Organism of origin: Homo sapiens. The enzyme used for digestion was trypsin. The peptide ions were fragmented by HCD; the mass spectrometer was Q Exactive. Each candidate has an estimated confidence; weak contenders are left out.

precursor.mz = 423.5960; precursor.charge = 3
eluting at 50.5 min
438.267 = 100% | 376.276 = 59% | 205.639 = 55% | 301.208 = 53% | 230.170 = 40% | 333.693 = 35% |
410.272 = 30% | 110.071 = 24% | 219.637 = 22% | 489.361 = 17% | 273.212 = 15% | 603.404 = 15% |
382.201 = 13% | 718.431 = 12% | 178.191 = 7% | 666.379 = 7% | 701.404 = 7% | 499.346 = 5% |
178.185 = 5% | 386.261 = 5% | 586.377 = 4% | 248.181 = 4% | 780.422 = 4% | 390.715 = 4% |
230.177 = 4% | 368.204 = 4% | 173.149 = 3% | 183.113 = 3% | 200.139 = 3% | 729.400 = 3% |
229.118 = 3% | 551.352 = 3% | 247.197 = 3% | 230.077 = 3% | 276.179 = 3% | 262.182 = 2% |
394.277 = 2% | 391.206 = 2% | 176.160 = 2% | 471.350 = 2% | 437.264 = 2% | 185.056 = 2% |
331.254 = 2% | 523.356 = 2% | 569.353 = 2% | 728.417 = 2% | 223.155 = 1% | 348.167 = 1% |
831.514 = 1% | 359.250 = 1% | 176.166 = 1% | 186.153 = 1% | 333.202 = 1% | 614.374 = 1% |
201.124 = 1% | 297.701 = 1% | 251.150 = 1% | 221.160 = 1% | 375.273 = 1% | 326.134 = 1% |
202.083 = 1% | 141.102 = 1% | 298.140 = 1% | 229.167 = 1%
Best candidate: [+229.1629]-AHINDLK[+229.1629] - fair, 70% or anything else - speculative, 30%
Precursor neutral mass: 1267.766 Da
Fragment ions:
438.267 = 100% "b2" | 376.276 = 59% "y1" | 205.639 = 55% "n/a" | 301.208 = 53% "b1" | 230.170 = 40% "whole tag" | 333.693 = 35% "n/a" |
410.272 = 30% "a2" | 110.071 = 24% "imm(H)" | 219.637 = 22% "b2++" | 489.361 = 17% "y2" | 273.212 = 15% "a1" | 603.404 = 15% "n/a" |
382.201 = 13% "b5-NH3++" | 718.431 = 12% "y4" | 178.191 = 7% "n/a" | 666.379 = 7% "n/a" | 701.404 = 7% "y4-NH3" | 499.346 = 5% "n/a" |
178.185 = 5% "n/a" | 386.261 = 5% "n/a" | 586.377 = 4% "y3-H2O" | 248.181 = 4% "n/a" | 780.422 = 4% "b5" | 390.715 = 4% "b5++" |
230.177 = 4% "n/a" | 368.204 = 4% "n/a" | 173.149 = 3% "n/a" | 183.113 = 3% "n/a" | 200.139 = 3% "n/a" | 729.400 = 3% "n/a" |
229.118 = 3% "int DL" | 551.352 = 3% "b3" | 247.197 = 3% "n/a" | 230.077 = 3% "int ND" | 276.179 = 3% "b3++" | 262.182 = 2% "n/a" |
394.277 = 2% "n/a" | 391.206 = 2% "n/a" | 176.160 = 2% "n/a" | 471.350 = 2% "y2-H2O" | 437.264 = 2% "n/a" | 185.056 = 2% "n/a" |
331.254 = 2% "n/a" | 523.356 = 2% "a3" | 569.353 = 2% "n/a" | 728.417 = 2% "n/a" | 223.155 = 1% "int HI-CO" | 348.167 = 1% "n/a" |
831.514 = 1% "y5" | 359.250 = 1% "y1-NH3" | 176.166 = 1% "n/a" | 186.153 = 1% "n/a" | 333.202 = 1% "b4++" | 614.374 = 1% "n/a" |
201.124 = 1% "int DL-CO" | 297.701 = 1% "n/a" | 251.150 = 1% "int HI" | 221.160 = 1% "n/a" | 375.273 = 1% "n/a" | 326.134 = 1% "n/a" |
202.083 = 1% "int ND-CO" | 141.102 = 1% "n/a" | 298.140 = 1% "n/a" | 229.167 = 1% "n/a"